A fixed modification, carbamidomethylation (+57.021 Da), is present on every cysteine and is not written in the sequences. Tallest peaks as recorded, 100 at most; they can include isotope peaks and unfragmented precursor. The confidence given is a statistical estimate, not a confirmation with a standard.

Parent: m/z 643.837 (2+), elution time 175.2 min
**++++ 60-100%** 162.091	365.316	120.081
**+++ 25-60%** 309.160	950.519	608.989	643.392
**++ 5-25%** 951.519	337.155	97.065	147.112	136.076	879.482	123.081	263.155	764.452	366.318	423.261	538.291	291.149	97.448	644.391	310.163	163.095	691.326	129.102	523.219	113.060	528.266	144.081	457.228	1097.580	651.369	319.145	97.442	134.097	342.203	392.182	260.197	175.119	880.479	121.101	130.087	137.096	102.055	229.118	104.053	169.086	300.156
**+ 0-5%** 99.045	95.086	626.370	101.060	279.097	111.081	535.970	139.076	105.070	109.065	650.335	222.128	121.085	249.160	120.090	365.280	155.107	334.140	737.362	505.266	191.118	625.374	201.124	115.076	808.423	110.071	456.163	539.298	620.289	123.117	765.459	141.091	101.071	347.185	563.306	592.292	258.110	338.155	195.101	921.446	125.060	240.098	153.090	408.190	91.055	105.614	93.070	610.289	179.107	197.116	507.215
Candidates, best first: {"[+42.0106]-FFADLLDYIK": "85%"}
Modifications: acetylation on the N-terminus
Chemical formula: C64H91N11O17
Calculated monoisotopic mass: 1285.6594 Da
Bond coverage: 9 of 9
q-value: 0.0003
Protein's organism: Mus musculus
Marked peaks: y1 147.11 | y2 260.20 | y3 423.26 | y4 538.29 | y5 651.37 | y6 764.45 | y7 879.48 | y8 950.52 | y9 1097.58 | b2 337.16 | b3 408.19 | b4 523.22 | y1-H2O 129.10 | y1-NH3 130.09 | b2-H2O 319.15 | a1 162.09 | a2 309.16 | internal DL-CO 201.12 | internal DL 229.12 | internal DY 279.10 | internal ADL 300.16 | internal FAD 334.14 | internal DLL 342.20 | internal LDY 392.18 | internal DLLD 457.23 | internal LLDY 505.27 | immonium F 120.08 | immonium Y 136.08 | immonium F+i 121.09 | a1+i 163.10 | a2+i 310.16 | b2+i 338.16 | y4+i 539.30 | y6+i 765.46 | y7+i 880.48 | y8+i 951.52

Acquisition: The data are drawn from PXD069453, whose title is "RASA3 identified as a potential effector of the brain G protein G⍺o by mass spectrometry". The sample was sourced from Mus musculus. Sample conditions: material: whole brain lysate immunoprecipitate; treatment: anti-Gαo IP, GDP; dose: 100 µM nucleotide; extract: gel plug in-gel tryptic digest. Proteins were proteolysed with trypsin. MS/MS on Q Exactive Plus, fragmentation by HCD.